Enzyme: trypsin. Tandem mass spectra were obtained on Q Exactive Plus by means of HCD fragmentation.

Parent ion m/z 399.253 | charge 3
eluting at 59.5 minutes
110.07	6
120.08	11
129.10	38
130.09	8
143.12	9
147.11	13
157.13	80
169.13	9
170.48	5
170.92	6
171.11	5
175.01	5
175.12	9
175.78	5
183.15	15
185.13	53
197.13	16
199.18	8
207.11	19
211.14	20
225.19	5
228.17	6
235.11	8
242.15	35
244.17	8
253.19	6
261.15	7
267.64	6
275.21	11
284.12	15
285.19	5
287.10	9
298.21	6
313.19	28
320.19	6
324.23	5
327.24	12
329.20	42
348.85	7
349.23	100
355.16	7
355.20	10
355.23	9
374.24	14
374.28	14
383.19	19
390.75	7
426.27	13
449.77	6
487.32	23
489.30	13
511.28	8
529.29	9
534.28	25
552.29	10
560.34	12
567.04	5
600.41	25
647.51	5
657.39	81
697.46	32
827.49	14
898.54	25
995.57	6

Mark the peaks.
y1 +K 147.11
y2 +K 275.21
y3 +V 374.28
y4 +D 489.30
y5 +A 560.34
y6 +P 657.39
y6(2+) 329.20
y8 +GL 827.49
y9 +A 898.54
y9(2+) 449.77
b2 +IA 185.13
b3 +I 298.21
b5 +AG 426.27
y1-H2O 129.10
y1-NH3 130.09
y6-H2O(2+) 320.19
a2 157.13
int IAG 242.15
int PAD 284.12
int AIAG 313.19
int IAGL 355.23
int PADV 383.19
int PADVK 511.28

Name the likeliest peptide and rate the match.
IAIAGLPADVKK
ID confidence: 99%
Alternatives: nothing close

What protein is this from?
Phosphoinositide phospholipase C (AXG93_1293s1010, A0A176WG03), residues 559 to 570 (not unique: other genes encoding it, 1).